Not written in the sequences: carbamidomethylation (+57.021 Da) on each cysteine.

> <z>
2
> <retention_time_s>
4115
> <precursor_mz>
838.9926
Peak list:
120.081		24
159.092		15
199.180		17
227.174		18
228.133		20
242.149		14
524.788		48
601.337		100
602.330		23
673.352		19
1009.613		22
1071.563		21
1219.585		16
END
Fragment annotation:
y(5) 601.34
y(9) 1009.61
b(2) +LQ 242.15
Rank 1: LQGQQLPVVLPPIM[Oxidation]K (tentative)

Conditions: The sample analysed here came from Homo sapiens. The sample was digested using trypsin. The mass spectrometer used was Q Exactive HF, with HCD as the fragmentation method.